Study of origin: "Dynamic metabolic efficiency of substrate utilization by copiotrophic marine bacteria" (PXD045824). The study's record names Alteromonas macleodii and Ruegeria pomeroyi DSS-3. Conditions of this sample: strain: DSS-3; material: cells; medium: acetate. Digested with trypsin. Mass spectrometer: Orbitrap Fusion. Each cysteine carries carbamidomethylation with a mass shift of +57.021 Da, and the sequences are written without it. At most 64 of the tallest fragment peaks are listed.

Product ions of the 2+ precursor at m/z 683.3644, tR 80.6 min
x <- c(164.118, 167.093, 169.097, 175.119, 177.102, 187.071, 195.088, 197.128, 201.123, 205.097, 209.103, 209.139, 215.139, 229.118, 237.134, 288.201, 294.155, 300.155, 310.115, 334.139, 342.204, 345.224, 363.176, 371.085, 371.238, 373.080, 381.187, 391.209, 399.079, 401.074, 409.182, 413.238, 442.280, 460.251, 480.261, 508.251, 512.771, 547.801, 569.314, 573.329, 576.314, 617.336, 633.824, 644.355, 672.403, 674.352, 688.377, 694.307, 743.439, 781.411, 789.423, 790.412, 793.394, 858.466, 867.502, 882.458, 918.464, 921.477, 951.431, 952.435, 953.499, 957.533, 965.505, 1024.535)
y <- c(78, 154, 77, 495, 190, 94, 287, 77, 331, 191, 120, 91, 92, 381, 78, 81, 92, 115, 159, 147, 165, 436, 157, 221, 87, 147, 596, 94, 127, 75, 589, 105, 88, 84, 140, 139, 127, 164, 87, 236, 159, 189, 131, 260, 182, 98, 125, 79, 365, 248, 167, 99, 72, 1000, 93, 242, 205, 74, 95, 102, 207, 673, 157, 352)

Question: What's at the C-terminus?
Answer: Arginine, i.e. R.

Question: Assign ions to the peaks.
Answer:
  858.47 y8
  957.53 y9
  381.19 a4
  409.18 b4
  175.12 y1
  345.22 y3
  743.44 y7
  573.33 y5
  672.40 y6
  547.80 y10^2
  576.31 y11^2
  310.12 int. DGH
  508.25 b5
  633.82 y12^2
  300.16 int. LDA
  674.35 precursor-H2O^2
  294.16 int. GHV
  460.25 y4

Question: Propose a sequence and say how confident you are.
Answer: VDGHVDAVLDAVR
ID confidence: 90%
Alternatives: n/a
Likely interfering peptide: GFEIETAGSVAAGR, 2+, precursor 682.84. Ions: b2 205.10, b3 334.14, y7 617.34, y8 688.38, y9 789.42, y10 918.46